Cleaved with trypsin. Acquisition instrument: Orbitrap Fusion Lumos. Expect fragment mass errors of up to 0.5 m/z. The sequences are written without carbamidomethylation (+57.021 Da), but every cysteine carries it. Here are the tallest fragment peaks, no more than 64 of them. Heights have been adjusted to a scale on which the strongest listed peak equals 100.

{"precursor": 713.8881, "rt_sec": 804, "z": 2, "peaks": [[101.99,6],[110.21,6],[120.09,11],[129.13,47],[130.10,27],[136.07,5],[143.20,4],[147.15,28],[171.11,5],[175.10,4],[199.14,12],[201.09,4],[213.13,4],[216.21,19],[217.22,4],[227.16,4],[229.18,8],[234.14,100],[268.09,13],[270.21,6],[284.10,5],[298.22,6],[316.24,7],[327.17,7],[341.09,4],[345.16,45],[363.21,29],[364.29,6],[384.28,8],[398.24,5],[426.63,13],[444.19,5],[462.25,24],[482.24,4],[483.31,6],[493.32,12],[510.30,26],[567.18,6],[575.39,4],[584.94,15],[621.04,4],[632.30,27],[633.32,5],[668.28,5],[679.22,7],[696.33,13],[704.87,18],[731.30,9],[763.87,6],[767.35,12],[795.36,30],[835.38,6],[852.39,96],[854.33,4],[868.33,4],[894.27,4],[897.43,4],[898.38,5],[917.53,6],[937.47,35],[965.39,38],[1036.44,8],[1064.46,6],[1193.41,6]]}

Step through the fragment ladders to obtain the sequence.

With a charge of 2+, the precursor at m/z 713.8881 amounts to 1425.762 Da as a neutral molecule.

The y-ion series, read from the C-terminus, with a start of 19.018 (water plus a proton):
y1 147.15: +128.13 = K/Q
y2 234.14: +86.99 = S
y4 462.25: +228.11 = possibly D + L/I, or E + V, or M + P, or N + N (order not shown)
y5 575.39: +113.14 = L/I
y6 632.30: +56.91 = G
y7 731.30: +99.00 = V
y8 917.53: +186.23 = W
Step from the last y ion to MH+: 509.24 = residues not identified by this step

With a proton (1.007) as the starting point, the b ladder from the N-terminus reads:
b 268.09: +267.08 = residues not identified by this step
b 510.30: +242.21 = possibly E + L/I, or K/Q + N (order not shown)
b 696.33: +186.03 = W
b 795.36: +99.03 = V
b 852.39: +57.03 = G
b 965.39: +113.00 = L/I
b 1064.46: +99.07 = V
Taking water and the last b ion from MH+ leaves 344.30 = residues not identified by this step

From b 1064.46, y 234.14 and the neutral mass: 129.18 = E

Putting the steps together: <267.08><242.21>WVGLVES(K/Q). This is not a full sequence. L is written for L/I.

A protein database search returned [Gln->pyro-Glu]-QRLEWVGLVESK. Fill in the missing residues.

267.08 Da is [Gln->pyro-Glu]-QR, whose residues add up to 267.133.
242.21 Da is LE, whose residues add up to 242.127.
The whole peptide comes to 1425.762 Da, against 1425.762 measured.

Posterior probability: 99%
Fragment matches:
129.13	y1-18
147.15	y1
234.14	y2
268.09	b2
345.16	y3-18
363.21	b3-18 or y3
426.63	b7^2+
444.19	y4-18
462.25	y4
482.24	a4
493.32	b4-17
510.30	b4
575.39	y5
632.30	y6
633.32	y6 M+1
668.28	a5
679.22	b5-17
696.33	b5
704.87	precursor-18^2+
731.30	y7
767.35	a6
795.36	b6
835.38	b7-17
852.39	b7
917.53	y8
937.47	a8
965.39	b8
1064.46	b9